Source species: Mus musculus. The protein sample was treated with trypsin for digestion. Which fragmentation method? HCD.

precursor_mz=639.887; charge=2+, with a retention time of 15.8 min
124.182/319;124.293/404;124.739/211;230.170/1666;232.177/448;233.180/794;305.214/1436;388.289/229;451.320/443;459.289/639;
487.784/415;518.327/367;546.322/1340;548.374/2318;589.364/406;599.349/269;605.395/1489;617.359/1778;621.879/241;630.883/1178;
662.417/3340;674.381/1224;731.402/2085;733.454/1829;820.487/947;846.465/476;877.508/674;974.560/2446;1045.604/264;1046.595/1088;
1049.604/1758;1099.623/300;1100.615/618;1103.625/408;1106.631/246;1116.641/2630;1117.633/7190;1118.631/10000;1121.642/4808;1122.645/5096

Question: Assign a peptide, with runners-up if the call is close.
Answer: (tmtpro)-PGSAGGPK(tmtpro) (near certain)

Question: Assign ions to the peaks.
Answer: 305.214 [intact tag] | 451.320 [y1] | 459.289 [b2] | 518.327 [a3] | 546.322 [b3] | 548.374 [y2] | 589.364 [a4] | 599.349 [b4-H2O] | 605.395 [y3] | 617.359 [b4] | 630.883 [parent-H2O^2] | 662.417 [y4] | 674.381 [b5] | 731.402 [b6] | 733.454 [y5] | 820.487 [y6] | 877.508 [y7]

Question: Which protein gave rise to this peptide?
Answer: CLIP-associating protein 2 (Clasp2, Q8BRT1), residues 51 to 58.